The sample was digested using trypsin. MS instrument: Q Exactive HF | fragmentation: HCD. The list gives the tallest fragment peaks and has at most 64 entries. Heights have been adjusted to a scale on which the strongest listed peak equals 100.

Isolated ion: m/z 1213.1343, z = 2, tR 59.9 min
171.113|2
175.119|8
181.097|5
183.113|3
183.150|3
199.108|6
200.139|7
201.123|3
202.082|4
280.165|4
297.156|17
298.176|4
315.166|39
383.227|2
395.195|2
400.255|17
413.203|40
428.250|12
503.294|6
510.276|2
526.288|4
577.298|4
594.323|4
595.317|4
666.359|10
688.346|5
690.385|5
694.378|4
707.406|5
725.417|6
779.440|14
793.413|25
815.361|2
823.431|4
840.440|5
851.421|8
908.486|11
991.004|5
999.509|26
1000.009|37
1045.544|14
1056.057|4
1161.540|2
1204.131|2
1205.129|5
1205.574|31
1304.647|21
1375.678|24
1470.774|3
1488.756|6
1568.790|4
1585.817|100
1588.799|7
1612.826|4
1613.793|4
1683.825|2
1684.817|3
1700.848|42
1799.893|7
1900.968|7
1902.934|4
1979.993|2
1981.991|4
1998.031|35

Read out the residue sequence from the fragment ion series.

The precursor, m/z 1213.1343 with charge state 2+, has neutral mass 2424.254 Da.

We read the y series from the C-terminus, starting from water plus a proton (19.018):
y1 175.119: +156.101 = R
y 503.294: +328.175 = residues not identified by this step
y 666.359: +163.065 = Y
y 779.440: +113.081 = L/I
y 908.486: +129.046 = E
y 1045.544: +137.058 = H
y 1205.574: +160.030 = C(+57.02)
y 1304.647: +99.073 = V
y 1375.678: +71.031 = A
y 1488.756: +113.078 = L/I
y 1585.817: +97.061 = P
y 1700.848: +115.031 = D
y 1900.968: +200.120 = possibly L/I + S, or T + V (order not shown)
y 1998.031: +97.063 = P
End of the y ladder to MH+: 427.23 = residues not identified by this step

We read the b series from the N-terminus, starting from a proton (1.007):
b2 201.123: +200.116 = possibly L/I + S, or T + V (order not shown)
b3 315.166: +114.043 = N
b4 428.250: +113.084 = L/I
b 725.417: +297.167 = residues not identified by this step
b 840.440: +115.023 = D

Result: [200.116]NLP[200.120]DPLAVC(+57.02)HELY[328.175]R, incomplete where a mass is shown. L stands for leucine or isoleucine, which have the same mass.

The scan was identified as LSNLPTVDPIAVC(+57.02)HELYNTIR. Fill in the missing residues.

- LS: calculated 200.116, observed 200.116
- TV: calculated 200.116, observed 200.120
- NTI: calculated 328.175, observed 328.175
The whole peptide comes to 2424.247 Da, against 2424.254 measured.

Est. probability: 99%
Labelled peaks: 1585.817 y13; 1700.848 y14; 413.203 int(PTVD); 315.166 b3; 1000.009 y17++ 13C; 1998.031 y17; 1205.574 y9; 999.509 y17++; 793.413 y13++; 1375.678 y11; 1304.647 y10; 297.156 b3-H2O; 400.255 a4; 779.440 y6; 1045.544 y8; 428.250 b4; 908.486 y7; 666.359 y5; 175.119 y1; 1900.968 y16; 1799.893 y15; 503.294 y4; 1488.756 y12; 199.108 int(PT); 725.417 b7; 840.440 b8; 991.004 y17-NH3++; 707.406 b7-H2O; 181.097 int(PT-H2O); 688.346 y11++; 280.165 int(PTV-H2O); 298.176 int(PTV); 202.082 int(SN); 1056.057 y18++; 823.431 b8-NH3; 1568.790 y13-NH3; 183.113 b2-H2O; 1684.817 y14-NH3 13C; 201.123 b2; 1470.774 y12-H2O; 1683.825 y14-NH3; 1204.131 prec-H2O++; 1979.993 y17-H2O; 171.113 int(AV)